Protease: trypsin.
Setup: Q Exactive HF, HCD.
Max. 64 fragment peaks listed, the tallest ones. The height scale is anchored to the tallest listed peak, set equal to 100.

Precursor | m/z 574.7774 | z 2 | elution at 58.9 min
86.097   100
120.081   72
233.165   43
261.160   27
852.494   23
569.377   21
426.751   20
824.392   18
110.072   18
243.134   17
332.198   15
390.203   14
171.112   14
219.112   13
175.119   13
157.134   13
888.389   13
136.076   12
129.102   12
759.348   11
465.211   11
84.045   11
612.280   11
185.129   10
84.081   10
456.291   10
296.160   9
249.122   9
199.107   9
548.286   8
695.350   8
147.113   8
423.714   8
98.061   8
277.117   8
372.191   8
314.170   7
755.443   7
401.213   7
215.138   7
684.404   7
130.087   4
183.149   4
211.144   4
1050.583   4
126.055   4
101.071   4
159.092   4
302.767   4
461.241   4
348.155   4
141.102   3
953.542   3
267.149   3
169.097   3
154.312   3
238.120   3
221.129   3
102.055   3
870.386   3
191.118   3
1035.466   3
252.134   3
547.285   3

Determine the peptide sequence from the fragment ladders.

Precursor: m/z 574.7774; charge: 2+; neutral mass: 1147.540 Da.

y fragments, read from the C-terminus, starting with one water and one proton (19.018):
y1 147.113: +128.095 = K
y 465.211: +318.098 = a gap that this step does not resolve
y 612.280: +147.069 = F
y 759.348: +147.068 = F
y 1035.466: +276.118 = maybe E + F; order not shown
Difference between MH+ and the last y ion: 113.08 = L/I

From a start of one proton (1.007), the b ions read from the N-terminal end:
b2 261.160: +260.153 = maybe F + L/I; order not shown
b3 390.203: +129.043 = E
b 888.389: +498.186 = a gap that this step does not resolve
From: last b ion; to: whole peptide (MH+ - H2O); difference: 242.15 = maybe K + N; order not shown

Across the two ladders, b 261.160 to the complement of y 1035.466: 147.07 = F
Across the two ladders, b 888.389 to the complement of y 465.211: 204.05 = maybe G + M(+15.99); order not shown
Across the two ladders, b 888.389 to the complement of y 147.113: 114.05 = N

Partial sequence: LFEFF[204.05]NK. I and L are not distinguished.

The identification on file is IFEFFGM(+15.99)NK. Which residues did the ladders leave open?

GM(+15.99) weighs 204.057, for the gap of 204.05.
The whole peptide comes to 1147.537 Da, against 1147.540 measured.

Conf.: 99%
Peak annotations: 84.045 (E-18 immonium); 84.081 (K-17 immonium); 86.097 (L/I immonium); 102.055 (E immonium); 120.081 (F immonium); 129.102 (y1-18); 130.087 (y1-17); 147.113 (y1); 233.165 (a2); 249.122 (int FE-28); 261.160 (b2); 277.117 (int FE); 372.191 (b3-18); 390.203 (b3); 401.213 (y4-64); 465.211 (y4); 548.286 (y5-64); 612.280 (y5); 695.350 (y6-64); 759.348 (y6); 824.392 (y7-64); 870.386 (b7-18); 888.389 (b7); 1035.466 (y8)